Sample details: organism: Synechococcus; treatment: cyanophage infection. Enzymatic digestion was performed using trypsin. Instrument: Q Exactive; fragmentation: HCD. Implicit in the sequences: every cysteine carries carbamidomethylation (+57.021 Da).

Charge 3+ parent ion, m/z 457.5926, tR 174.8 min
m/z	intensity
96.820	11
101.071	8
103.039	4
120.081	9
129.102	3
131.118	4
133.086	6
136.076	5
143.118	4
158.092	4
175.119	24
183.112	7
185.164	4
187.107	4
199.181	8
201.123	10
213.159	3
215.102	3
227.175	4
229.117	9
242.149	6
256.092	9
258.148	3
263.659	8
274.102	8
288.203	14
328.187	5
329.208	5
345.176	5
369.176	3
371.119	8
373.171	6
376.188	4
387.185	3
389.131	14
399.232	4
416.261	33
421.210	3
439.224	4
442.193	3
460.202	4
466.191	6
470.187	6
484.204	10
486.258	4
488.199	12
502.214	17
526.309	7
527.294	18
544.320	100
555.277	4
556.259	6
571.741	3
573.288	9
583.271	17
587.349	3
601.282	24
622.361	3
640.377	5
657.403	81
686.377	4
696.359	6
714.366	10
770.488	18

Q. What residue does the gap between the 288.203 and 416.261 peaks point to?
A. The gap comes to 128.058. The residue that fits is glutamine (Q), residue mass 128.059.

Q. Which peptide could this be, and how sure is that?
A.
1. LDGTDVLLQQLR	0.99

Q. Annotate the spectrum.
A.
544.320 → y4
657.403 → y5
416.261 → y3
175.119 → y1
601.282 → b6
770.488 → y6
527.294 → y4-NH3
583.271 → b6-H2O
502.214 → b5
389.131 → int. DGTD
288.203 → y2
484.204 → b5-H2O
714.366 → b7
201.123 → a2
256.092 → int. DGT-H2O
229.117 → b2
573.288 → a6
274.102 → int. DGT
199.181 → int. LL-CO
101.071 → Q immonium
526.309 → y4-H2O
242.149 → int. LQ
696.359 → b7-H2O
373.171 → int. GTDV
328.187 → int. DVL
640.377 → y5-NH3
329.208 → y5 2+
399.232 → y3-NH3
158.092 → y1-NH3
227.175 → int. LL
185.164 → int. VL-CO
187.107 → int. DV-CO
258.148 → a3
213.159 → int. VL
215.102 → int. DV
369.176 → b4-H2O
387.185 → b4